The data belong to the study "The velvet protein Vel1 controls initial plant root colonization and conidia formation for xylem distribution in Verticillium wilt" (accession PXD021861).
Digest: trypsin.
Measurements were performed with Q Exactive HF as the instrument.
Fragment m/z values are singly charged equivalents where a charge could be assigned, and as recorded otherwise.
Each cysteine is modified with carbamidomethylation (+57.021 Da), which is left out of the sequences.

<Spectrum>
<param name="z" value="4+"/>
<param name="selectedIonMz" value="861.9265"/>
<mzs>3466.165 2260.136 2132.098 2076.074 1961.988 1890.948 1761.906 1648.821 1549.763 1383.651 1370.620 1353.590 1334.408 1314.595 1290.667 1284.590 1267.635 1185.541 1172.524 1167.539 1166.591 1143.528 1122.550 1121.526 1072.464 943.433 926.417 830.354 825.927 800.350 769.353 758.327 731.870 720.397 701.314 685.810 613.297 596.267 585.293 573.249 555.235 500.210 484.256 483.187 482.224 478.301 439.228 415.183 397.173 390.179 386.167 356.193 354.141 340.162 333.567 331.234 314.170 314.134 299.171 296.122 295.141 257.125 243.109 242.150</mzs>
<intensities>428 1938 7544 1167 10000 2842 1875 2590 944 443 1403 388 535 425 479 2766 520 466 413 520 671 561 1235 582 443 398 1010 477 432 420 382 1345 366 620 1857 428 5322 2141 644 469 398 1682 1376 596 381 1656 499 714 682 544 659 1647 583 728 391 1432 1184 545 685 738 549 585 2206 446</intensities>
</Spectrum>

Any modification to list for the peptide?
Negative.

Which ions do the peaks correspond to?
331.234 -> y3 +LAK | 478.301 -> y4 +F | 720.397 -> y6 +NQ | 1290.667 -> y11 | 731.870 -> y13++ +GD | 1549.763 -> y14 +S | 1648.821 -> y15 +V | 1761.906 -> y16 +I | 1890.948 -> y17 +E | 1961.988 -> y18 +A | 2132.098 -> y20 +GI | 2260.136 -> y21 +Q | 356.193 -> b3 +INQ | 484.256 -> b5 +GA | 613.297 -> b6 +E | 926.417 -> b9 +PSE | 1185.541 -> b12 +TSA | 1370.620 -> b14 +QG | 596.267 -> b6-NH3 | 1167.539 -> b12-H2O | 1353.590 -> b14-NH3 | 242.150 -> int. GIA | 243.109 -> int. NQ | 257.125 -> int. QGA | 296.122 -> int. EPS-H2O | 299.171 -> int. QGI | 314.134 -> int. EPS | 314.170 -> int. IAE | 386.167 -> int. QGAE | 390.179 -> int. NQF | 415.183 -> int. PSET | 573.249 -> int. PSETSA

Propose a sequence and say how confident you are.
INQGAEPSETSAQGIAEIVSGDRDAEVNQFLAK, very high, 99%

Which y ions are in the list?
y3, y4, y6, y11, y13, y14, y15, y16, y17, y18, y20 and y21.

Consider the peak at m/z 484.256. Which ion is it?
Peak at m/z 484.256, assigned b5: the first 5 residues (INQGA), charge 1+.

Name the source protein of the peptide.
Short chain dehydrogenase (BJF96_g10302, A0AA45AH17), residues 214 to 246.